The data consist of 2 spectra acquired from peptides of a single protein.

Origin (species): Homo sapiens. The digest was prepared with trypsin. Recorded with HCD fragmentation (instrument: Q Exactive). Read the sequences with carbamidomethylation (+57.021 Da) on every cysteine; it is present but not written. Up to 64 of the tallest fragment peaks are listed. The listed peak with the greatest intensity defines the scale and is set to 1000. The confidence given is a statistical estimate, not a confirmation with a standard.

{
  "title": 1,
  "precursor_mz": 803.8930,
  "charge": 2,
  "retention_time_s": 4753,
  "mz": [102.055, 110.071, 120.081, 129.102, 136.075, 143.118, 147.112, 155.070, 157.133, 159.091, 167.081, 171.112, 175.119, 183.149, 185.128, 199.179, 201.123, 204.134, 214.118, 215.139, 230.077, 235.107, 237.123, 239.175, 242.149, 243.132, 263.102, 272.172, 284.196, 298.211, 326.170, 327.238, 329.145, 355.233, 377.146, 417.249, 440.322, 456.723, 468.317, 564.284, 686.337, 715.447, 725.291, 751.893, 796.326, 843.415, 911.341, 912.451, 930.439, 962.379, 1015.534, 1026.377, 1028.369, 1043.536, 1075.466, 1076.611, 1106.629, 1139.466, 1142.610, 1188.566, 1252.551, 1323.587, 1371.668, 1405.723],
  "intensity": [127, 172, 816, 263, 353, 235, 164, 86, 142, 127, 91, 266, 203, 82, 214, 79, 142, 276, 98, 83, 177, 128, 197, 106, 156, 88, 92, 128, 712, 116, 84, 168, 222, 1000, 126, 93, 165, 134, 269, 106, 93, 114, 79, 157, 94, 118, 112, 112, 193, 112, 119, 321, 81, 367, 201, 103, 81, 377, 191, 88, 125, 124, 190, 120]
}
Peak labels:
m/z 147.112: y1+ +K
m/z 204.134: y2+ +G
m/z 725.291: y6+
m/z 796.326: y7+ +A
m/z 1026.377: y9+ +DD
m/z 1139.466: y10+ +L
m/z 1252.551: y11+ +I
m/z 1323.587: y12+ +A
m/z 171.112: b2+ +GI
m/z 284.196: b3+ +I
m/z 355.233: b4+ +A
m/z 468.317: b5+ +I
m/z 129.102: y1-H2O+
m/z 1075.466: y10-CH4SO+
m/z 143.118: a2+
m/z 327.238: a4+
m/z 440.322: a5+
m/z 298.211: IIA internal
Call: GIIAILDDACM(ox)N(deam)VGK [85%]

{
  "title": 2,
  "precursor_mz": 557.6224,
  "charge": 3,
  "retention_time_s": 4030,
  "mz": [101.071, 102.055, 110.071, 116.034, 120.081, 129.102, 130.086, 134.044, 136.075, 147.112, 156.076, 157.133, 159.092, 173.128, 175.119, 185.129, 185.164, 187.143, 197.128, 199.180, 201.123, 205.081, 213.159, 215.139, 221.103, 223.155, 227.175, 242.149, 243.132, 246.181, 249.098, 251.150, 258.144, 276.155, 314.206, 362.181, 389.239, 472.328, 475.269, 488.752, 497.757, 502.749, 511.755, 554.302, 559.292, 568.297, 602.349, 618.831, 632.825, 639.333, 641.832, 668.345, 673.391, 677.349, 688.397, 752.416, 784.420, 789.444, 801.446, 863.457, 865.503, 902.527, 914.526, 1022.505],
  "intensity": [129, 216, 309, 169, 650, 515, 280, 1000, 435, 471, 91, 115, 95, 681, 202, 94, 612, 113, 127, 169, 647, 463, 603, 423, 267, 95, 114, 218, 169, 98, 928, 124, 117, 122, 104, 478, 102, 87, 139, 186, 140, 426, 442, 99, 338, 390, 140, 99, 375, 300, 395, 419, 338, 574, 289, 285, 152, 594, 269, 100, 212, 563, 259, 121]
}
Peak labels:
m/z 134.044: y1+ +D
m/z 205.081: y2+ +A
m/z 243.132: b2+ +EL
m/z 1022.505: b8+
m/z 511.755: b8++
m/z 568.297: b9++ +L
m/z 641.832: b10++ +F
m/z 677.349: b11++ +A
m/z 116.034: y1-H2O+
m/z 502.749: b8-H2O++
m/z 559.292: b9-H2O++
m/z 632.825: b10-H2O++
m/z 668.345: b11-H2O++
m/z 102.055: a1+
m/z 215.139: a2+
m/z 110.071: H immonium
m/z 120.081: F immonium
m/z 136.075: Y immonium
Call: ELYERPPHLFAIAD [99%]

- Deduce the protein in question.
  Unconventional myosin-Id (MYO1D, O94832).

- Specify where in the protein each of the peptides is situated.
  ELYERPPHLFAIAD (70-83), GIIAILDDACMNVGK (451-465).

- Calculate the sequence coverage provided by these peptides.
  Covered residues: 29/1006 (3%).